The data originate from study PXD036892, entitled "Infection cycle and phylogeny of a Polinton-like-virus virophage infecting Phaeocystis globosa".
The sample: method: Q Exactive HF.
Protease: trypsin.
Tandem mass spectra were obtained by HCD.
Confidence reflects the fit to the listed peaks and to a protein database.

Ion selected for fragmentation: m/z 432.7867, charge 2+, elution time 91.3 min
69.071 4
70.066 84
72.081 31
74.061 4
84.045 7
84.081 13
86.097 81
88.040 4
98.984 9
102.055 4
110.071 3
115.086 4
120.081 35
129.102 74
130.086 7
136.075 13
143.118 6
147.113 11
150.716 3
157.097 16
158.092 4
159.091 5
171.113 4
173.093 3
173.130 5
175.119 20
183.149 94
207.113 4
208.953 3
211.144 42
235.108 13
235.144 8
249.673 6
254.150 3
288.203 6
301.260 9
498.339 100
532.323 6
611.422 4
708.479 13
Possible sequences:
#1 GVPLPLLR	0.99
PTMs: none; Monoisotopic mass: 863.5593 Da; Matched intensity: 76%; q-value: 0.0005; Protein match: Cation-transporting P-type ATPase C-terminal domain-containing protein (PANT1444_LOCUS12974, A0A7S0EUJ7); Protein positions: 48-55
Fragment ions:
69.071 4 n/a
70.066 84 immonium P
72.081 31 immonium V
74.061 4 n/a
84.045 7 n/a
84.081 13 n/a
86.097 81 immonium L/I
88.040 4 n/a
98.984 9 n/a
102.055 4 n/a
110.071 3 n/a
115.086 4 n/a
120.081 35 n/a
129.102 74 a2
130.086 7 n/a
136.075 13 n/a
143.118 6 n/a
147.113 11 n/a
150.716 3 n/a
157.097 16 b2
158.092 4 y1-NH3
159.091 5 n/a
171.113 4 n/a
173.093 3 n/a
173.130 5 n/a
175.119 20 y1
183.149 94 int(PL-CO)
207.113 4 n/a
208.953 3 n/a
211.144 42 int(PL)
235.108 13 n/a
235.144 8 n/a
249.673 6 y4^2
254.150 3 b3
288.203 6 y2
301.260 9 n/a
498.339 100 y4
532.323 6 n/a
611.422 4 y5
708.479 13 y6